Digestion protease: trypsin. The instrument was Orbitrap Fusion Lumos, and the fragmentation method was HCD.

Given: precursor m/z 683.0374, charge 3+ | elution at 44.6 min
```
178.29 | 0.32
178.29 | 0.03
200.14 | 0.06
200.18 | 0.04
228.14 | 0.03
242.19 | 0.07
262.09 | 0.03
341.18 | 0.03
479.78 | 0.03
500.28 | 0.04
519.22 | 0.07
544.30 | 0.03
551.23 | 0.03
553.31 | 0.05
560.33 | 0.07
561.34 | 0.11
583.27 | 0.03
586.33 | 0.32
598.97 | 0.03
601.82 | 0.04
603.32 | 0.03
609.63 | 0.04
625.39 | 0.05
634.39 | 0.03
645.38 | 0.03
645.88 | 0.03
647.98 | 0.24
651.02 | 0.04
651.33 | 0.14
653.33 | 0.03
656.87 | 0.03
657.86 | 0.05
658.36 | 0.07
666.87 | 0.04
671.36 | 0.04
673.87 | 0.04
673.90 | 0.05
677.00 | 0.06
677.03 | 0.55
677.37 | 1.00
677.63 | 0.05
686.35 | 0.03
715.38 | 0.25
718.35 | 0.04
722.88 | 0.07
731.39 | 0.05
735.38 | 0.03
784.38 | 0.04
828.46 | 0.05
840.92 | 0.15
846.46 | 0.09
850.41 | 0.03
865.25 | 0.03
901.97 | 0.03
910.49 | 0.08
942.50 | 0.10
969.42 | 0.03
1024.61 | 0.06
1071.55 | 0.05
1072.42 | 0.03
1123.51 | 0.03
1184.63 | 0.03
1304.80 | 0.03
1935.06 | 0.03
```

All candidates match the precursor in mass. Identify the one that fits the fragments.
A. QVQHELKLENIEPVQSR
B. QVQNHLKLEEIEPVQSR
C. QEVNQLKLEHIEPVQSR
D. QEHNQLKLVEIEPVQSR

Which one? A, QVQHELKLENIEPVQSR.

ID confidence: 99%
Interpreted peaks:
| m/z | ion |
|---|---|
| 586.33 | y5 |
| 715.38 | y6 |
| 828.46 | y7 |
| 942.50 | y8 |
| 1071.55 | y9 |
| 1184.63 | y10 |
| 656.87 | y11++ |
| 846.46 | y14++ |
| 910.49 | y15++ |
| 228.14 | b2 |
| 735.38 | b6 |
| 553.31 | b9++ |
| 666.87 | b11++ |
| 731.39 | b12++ |
| 901.97 | y15-NH3++ |
| 718.35 | b6-NH3 |
| 479.78 | b8-H2O++ |
| 544.30 | b9-H2O++ |
| 601.82 | b10-NH3++ |
| 657.86 | b11-H2O++ |
| 658.36 | b11-NH3++ |
| 722.88 | b12-NH3++ |
| 200.14 | a2 |
| 677.03 | prec-H2O+++ |
| 677.37 | prec-NH3+++ |
| 242.19 | internal-LK |